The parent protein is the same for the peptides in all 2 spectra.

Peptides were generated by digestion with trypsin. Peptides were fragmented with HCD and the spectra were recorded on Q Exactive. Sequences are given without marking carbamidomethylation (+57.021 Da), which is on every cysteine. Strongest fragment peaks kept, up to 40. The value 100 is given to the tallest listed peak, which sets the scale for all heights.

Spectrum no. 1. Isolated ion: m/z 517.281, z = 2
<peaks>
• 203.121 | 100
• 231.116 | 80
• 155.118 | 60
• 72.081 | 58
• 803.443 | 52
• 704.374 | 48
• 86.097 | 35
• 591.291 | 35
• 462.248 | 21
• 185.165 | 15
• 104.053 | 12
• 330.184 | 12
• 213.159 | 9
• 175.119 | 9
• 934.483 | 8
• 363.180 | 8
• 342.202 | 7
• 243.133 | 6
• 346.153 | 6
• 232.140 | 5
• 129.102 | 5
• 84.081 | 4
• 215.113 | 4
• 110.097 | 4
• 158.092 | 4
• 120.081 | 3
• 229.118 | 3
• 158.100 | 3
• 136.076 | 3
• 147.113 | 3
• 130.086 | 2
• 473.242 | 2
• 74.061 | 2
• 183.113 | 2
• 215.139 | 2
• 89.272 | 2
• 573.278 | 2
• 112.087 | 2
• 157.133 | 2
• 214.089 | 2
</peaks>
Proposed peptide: VMVLEVMGR (confident)
Fragment matches:
175.119,y1
232.140,y2
363.180,y3
462.248,y4
591.291,y5
704.374,y6
803.443,y7
934.483,y8
231.116,b2
330.184,b3
158.092,y1-NH3
215.113,y2-NH3
346.153,y3-NH3
573.278,y5-H2O
203.121,a2
185.165,VL-CO internal
213.159,VL internal
215.139,LE-CO internal
229.118,EV internal
243.133,LE internal
342.202,VLE internal
473.242,MVLE internal
72.081,imm. V
86.097,imm. L/I
104.053,imm. M
112.087,imm. R-NH3

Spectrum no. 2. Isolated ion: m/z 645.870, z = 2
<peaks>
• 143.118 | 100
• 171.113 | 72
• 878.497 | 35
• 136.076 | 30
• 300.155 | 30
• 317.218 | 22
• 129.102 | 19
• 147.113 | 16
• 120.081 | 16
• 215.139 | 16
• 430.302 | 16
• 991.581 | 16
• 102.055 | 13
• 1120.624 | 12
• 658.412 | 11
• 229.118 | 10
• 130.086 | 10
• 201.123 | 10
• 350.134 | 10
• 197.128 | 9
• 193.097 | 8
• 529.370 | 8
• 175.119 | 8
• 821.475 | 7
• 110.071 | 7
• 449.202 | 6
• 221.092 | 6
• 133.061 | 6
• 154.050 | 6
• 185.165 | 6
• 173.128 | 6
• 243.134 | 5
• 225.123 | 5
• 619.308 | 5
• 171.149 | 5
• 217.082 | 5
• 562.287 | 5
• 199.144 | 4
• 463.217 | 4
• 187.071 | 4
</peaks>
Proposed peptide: AVELGYEVIGIK (confident)
Fragment matches:
147.113,y1
317.218,y3
430.302,y4
529.370,y5
658.412,y6
821.475,y7
878.497,y8
991.581,y9
1120.624,y10
171.113,b2
300.155,b3
129.102,y1-H2O
130.086,y1-NH3
143.118,a2
193.097,GY-CO internal
201.123,VE-CO internal
215.139,EL-CO internal
221.092,GY internal
225.123,EL-H2O internal
229.118,VE internal
243.134,EL internal
350.134,GYE internal
449.202,GYEV internal
463.217,ELGY internal
102.055,imm. E
136.076,imm. Y

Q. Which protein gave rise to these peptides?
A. 6-phosphofructokinase 1 (Phosphofructokinase 1)(Phosphohexokinase 1) (ATP-PFK) (COPRO5265_0860, B5Y8V1, Coprothermobacter proteolyticus).

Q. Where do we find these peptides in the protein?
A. AVELGYEVIGIK (30-41), VMVLEVMGR (167-175).

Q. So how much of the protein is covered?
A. A total of 21 of 344 residues (6%).